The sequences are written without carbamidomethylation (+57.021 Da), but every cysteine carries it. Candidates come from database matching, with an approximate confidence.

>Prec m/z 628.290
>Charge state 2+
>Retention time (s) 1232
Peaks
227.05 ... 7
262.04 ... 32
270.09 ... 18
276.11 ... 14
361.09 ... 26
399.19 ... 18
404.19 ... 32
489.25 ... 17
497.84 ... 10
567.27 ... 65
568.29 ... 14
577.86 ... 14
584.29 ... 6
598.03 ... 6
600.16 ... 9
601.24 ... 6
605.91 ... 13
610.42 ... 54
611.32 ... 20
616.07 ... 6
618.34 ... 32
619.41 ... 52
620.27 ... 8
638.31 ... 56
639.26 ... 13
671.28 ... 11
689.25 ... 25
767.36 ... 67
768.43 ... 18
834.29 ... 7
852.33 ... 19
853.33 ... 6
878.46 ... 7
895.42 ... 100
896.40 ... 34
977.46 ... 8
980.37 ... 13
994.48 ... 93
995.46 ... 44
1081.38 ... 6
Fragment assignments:
ion	m/z
y(2)+	276.11
y(3)+	404.19
y(4)+	567.27
y(5)+	638.31
y(6)+	767.36
y(7)+	895.42
y(8)+	994.48
y(8)++	497.84
y(9)++	577.86
b(2)+	262.04
b(3)+	361.09
b(4)+	489.25
b(5)+	618.34
b(6)+	689.25
b(7)+	852.33
b(8)+	980.37
b(9)+	1081.38
y(7)-NH3+	878.46
y(8)-NH3+	977.46
b(5)-H2O+	600.16
b(6)-H2O+	671.28
b(7)-H2O+	834.29
prec-H2O++	619.41
y(4)+ 13C	568.29
y(5)+ 13C	639.26
y(6)+ 13C	768.43
b(7)+ 13C	853.33
y(7)+ 13C	896.40
y(8)+ 13C	995.46
Top hit: TCVQEAYQTR
Match confidence: near certain, 99%
Modified residues: only the fixed ones
Molecular formula: C51H82N16O19S
Theoretical neutral mass: 1254.5663 Da
Share of listed intensity explained: 84%
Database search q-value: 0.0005
Protein: Lipoprotein LprI (lprI, P9WK41)
Protein's organism: Mycobacterium tuberculosis
Precursor neutral mass: 1254.565 Da
Residues the ladder does not order: none

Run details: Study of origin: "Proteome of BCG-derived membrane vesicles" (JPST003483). organism=Mycobacterium tuberculosis variant bovis BCG. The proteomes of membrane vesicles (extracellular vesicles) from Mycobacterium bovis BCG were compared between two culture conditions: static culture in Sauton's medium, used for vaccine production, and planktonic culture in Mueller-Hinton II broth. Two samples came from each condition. Conditions of this sample: strain: BCG; material: membrane vesicles; extract: SDS-PAGE in-gel tryptic digest. enzyme=trypsin. Data acquired on LTQ Orbitrap Velos Pro. Expect fragment mass errors of up to 0.5 m/z.